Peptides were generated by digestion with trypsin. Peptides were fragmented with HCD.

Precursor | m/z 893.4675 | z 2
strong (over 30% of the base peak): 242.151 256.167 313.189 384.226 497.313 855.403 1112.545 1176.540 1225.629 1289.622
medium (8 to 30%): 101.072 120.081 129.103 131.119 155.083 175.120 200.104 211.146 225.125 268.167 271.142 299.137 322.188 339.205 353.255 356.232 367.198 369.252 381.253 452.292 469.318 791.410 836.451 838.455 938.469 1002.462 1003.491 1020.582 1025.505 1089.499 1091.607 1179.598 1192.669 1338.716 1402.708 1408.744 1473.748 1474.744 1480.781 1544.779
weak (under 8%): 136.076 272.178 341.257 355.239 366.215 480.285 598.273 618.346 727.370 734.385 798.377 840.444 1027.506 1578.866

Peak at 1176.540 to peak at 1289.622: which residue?
It works out to 113.082, which fits leucine or isoleucine (L/I) (residue mass 113.084).

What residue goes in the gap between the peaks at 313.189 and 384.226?
Gap of 71.037 observed, consistent with residue mass 71.037 for alanine (A).

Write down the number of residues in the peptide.
Peptide length = 16 residues.

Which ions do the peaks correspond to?
  175.120 y1+
  322.188 y2+
  598.273 y4+
  798.377 y6+
  855.403 y7+
  1002.462 y8+
  1089.499 y9+
  1176.540 y10+
  1289.622 y11+
  1402.708 y12+
  1473.748 y13+
  1544.779 y14+
  242.151 b2+
  313.189 b3+
  384.226 b4+
  497.313 b5+
  734.385 y6-CH4SO+
  791.410 y7-CH4SO+
  1025.505 y9-CH4SO+
  1112.545 y10-CH4SO+
  1225.629 y11-CH4SO+
  1338.716 y12-CH4SO+
  1480.781 y14-CH4SO+
  225.125 b2-NH3+
  366.215 b4-H2O+
  367.198 b4-NH3+
  480.285 b5-NH3+
  356.232 a4+
  469.318 a5+
  200.104 internal-QA
  256.167 internal-AAL
  271.142 internal-QAA
  369.252 internal-AALI
  101.072 immonium Q
  120.081 immonium F
  1474.744 y13+ iso1

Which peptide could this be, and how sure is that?
- LQAALISSFGSLM[Oxidation]EFR (0.99)

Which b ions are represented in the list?
b2, b3, b4 and b5.

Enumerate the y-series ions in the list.
y1, y2, y4, y6, y7, y8, y9, y10, y11, y12, y13 and y14.

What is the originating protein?
Small ribosomal subunit protein mS43 (MRP1, P10662), residues 138 to 153.